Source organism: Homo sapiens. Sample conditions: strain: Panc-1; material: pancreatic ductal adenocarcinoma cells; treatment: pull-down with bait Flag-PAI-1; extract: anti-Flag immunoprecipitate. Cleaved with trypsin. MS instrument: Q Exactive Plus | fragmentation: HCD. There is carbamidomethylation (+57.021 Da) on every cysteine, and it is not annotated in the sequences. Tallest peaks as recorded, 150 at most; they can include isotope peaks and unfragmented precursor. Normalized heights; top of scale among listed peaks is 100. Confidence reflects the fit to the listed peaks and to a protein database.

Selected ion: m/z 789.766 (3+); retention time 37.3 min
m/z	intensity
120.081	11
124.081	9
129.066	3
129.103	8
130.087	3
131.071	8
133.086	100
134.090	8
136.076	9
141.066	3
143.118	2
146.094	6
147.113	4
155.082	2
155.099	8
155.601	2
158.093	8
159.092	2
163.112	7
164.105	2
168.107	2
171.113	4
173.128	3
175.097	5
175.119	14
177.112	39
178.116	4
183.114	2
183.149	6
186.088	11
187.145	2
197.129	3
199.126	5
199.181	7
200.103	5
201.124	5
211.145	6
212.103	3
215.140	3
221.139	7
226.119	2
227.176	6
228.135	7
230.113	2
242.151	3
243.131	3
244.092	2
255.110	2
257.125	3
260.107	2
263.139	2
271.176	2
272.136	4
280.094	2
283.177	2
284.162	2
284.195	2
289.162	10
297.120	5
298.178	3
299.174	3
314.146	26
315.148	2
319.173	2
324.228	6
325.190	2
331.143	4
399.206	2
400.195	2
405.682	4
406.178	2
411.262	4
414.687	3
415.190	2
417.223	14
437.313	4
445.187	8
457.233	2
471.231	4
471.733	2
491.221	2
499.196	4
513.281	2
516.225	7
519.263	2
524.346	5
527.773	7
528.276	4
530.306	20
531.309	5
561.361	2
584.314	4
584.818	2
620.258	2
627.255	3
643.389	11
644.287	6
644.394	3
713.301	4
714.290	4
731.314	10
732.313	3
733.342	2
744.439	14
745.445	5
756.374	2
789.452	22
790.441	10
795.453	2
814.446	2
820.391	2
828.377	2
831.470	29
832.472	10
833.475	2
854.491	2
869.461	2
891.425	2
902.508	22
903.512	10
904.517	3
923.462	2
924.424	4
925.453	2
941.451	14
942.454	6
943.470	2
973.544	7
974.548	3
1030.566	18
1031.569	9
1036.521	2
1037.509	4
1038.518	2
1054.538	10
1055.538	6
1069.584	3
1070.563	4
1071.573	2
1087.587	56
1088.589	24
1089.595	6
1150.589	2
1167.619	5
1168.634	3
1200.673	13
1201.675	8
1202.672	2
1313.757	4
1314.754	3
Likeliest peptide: NAQMAQSPILLLGGAASTLLQNR [99%]
Modified residues: none; Calculated mass: 2366.2740 Da; Bond coverage: 20 of 22; Protein match: 2-hydroxyacyl-CoA lyase 2 (ILVBL, A1L0T0); Organism: Homo sapiens; Residues whose order the peaks leave open: N1-A2, P8-I9
Peak assignments: 129.066: int GA | 143.118: int LG-CO | 158.093: a2 | 171.113: int LG | 175.119: y1 | 183.149: int PI-CO | 186.088: b2 | 187.145: int TL-CO | 197.129: int TL-H2O | 199.181: int IL-CO | 200.103: int AQ | 211.145: int PI | 212.103: int AAS-H2O | 215.140: int TL | 227.176: int IL | 228.135: int LGG | 230.113: int AAS | 242.151: int LQ | 257.125: int GGAA | 260.107: int QM | 272.136: y2-NH3 | 284.195: int LLG | 289.162: y2 | 297.120: b3-NH3 | 298.178: int SPI | 299.174: int LGGA | 314.146: b3 | 315.148: b3+i | 324.228: int PIL | 331.143: int AQM | 400.195: y3-NH3 | 411.262: int SPIL | 417.223: y3 | 437.313: int PILL | 445.187: b4 | 499.196: b5-NH3 | 513.281: y4-NH3 | 516.225: b5 | 530.306: y4 | 531.309: y4+i | 627.255: b6-NH3 | 643.389: y5 | 644.287: b6 | 644.394: y5+i | 713.301: b7-H2O | 714.290: b7-NH3 | 731.314: b7 | 732.313: b7+i | 744.439: y6 | 745.445: y6+i | 814.446: y7-NH3 | 831.470: y7 | 832.472: y7+i | 833.475: y7+2i | 902.508: y8 | 903.512: y8+i | 904.517: y8+2i | 924.424: b9-NH3 | 941.451: b9 | 942.454: b9+i | 973.544: y9 | 974.548: y9+i | 1030.566: y10 | 1031.569: y10+i | 1036.521: b10-H2O | 1037.509: b10-NH3 | 1038.518: b10-NH3+i | 1054.538: b10 | 1055.538: b10+i | 1069.584: y11-H2O | 1070.563: y11-NH3 | 1071.573: y11-NH3+i | 1087.587: y11 | 1088.589: y11+i | 1089.595: y11+2i | 1150.589: b11-NH3 | 1167.619: b11 | 1200.673: y12 | 1201.675: y12+i | 1202.672: y12+2i | 1313.757: y13 | 1314.754: y13+i